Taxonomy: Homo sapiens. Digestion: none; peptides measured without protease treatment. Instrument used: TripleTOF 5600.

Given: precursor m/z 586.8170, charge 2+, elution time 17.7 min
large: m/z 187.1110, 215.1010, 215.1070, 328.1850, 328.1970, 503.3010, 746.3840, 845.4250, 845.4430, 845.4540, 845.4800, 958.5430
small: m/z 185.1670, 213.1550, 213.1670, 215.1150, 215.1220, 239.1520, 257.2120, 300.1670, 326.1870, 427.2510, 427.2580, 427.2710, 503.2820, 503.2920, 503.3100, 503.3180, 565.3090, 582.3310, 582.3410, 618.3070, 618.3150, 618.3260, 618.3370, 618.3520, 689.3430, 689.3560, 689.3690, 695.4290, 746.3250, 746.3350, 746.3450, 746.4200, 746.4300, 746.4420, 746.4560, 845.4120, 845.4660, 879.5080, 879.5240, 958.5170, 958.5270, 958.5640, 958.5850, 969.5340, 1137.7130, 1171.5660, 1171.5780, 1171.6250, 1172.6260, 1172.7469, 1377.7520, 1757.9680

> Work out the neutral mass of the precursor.
Take the m/z, subtract 1.00728, multiply what remains by 2, and you get 1171.619 Da.

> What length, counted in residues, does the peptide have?
Peptide length = 12 residues.

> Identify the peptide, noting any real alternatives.
DVLVGADSVRAA
How sure: 99%

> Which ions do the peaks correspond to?
a2 (187.1110) | b2 (215.1010) | y3-NH3 (300.1670) | b3 (328.1850) | b4 (427.2580) | y5 (503.2920) | y6 (618.3260) | y7 (689.3560) | y8 (746.3840) | y9 (845.4430) | y10 (958.5270) | prec (1172.6260)

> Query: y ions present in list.
y5, y6, y7, y8, y9 and y10.

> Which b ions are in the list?
b2, b3 and b4.

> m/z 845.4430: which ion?
The peak at m/z 845.4430 is y9: the last 9 residues (VGADSVRAA), charge 1+.

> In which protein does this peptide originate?
Synaptogyrin-2 (SYNGR2, O43760), residues 137 to 148.